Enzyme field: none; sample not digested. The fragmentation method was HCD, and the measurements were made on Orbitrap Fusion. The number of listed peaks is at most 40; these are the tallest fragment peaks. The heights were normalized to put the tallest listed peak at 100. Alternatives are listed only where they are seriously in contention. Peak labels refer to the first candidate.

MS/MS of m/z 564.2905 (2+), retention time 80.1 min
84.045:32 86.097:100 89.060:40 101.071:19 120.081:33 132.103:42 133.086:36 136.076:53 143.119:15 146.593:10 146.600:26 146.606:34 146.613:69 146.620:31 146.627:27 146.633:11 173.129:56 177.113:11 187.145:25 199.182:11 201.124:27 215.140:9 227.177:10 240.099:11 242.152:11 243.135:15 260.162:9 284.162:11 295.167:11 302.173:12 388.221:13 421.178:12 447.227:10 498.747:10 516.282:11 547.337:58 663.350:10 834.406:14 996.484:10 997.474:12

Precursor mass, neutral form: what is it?
In daltons, 1126.566, from (m/z − 1.00728) × 2.

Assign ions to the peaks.
imm. Q-NH3 84.05; imm. L/I 86.10; imm. Q 101.07; imm. F 120.08; y1 132.10; imm. Y 136.08; a2 173.13; internal LT-CO 187.15; b2 201.12; internal LT 215.14; y2-H2O 242.15; y2-NH3 243.14; y2 260.16; b3-H2O 284.16; b3 302.17; y3 388.22; b4-H2O 447.23; y4 516.28; y5 663.35; b8 996.48

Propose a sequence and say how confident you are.
SLTYFQQQL
Estimated confidence: very high